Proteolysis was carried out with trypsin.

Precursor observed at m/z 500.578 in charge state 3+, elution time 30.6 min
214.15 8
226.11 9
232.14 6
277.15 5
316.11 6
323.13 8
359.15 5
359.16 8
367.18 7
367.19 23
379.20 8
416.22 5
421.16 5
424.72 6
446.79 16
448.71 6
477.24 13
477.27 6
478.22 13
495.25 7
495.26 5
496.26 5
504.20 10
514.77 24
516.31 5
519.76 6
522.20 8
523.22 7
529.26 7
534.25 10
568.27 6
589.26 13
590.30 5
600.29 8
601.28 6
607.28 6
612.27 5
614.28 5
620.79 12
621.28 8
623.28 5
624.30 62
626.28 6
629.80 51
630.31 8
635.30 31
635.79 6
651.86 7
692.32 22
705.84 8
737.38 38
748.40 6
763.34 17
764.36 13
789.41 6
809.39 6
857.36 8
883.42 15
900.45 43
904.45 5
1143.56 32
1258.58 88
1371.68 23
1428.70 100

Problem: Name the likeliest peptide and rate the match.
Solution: AGIDDKYLEQYGK
Match probability: 0.99

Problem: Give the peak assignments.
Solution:
214.15: a(3)
277.15: YL internal
367.19: y(3)
477.24: y(4)-H2O
478.22: y(4)-NH3
495.26: y(4)
514.77: y(8)++
534.25: YLEQ internal
600.29: b(6)
607.28: y(5)-NH3
620.79: y(10)-H2O++
621.28: y(10)-NH3++
624.30: y(5)
629.80: y(10)++
705.84: y(12)-H2O++
737.38: y(6)
763.34: b(7)
883.42: y(7)-NH3
900.45: y(7)
1143.56: y(9)
1258.58: y(10)
1371.68: y(11)
1428.70: y(12)

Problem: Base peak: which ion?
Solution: For m/z 1428.70, the assignment is y(12): the last 12 residues (GIDDKYLEQYGK), charge 1+.

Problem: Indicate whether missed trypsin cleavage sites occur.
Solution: Missed sites: 1, after K6.

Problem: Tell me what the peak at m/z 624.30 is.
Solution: m/z 624.30 is labelled y(5), which refers to the last 5 residues (EQYGK), charge 1+.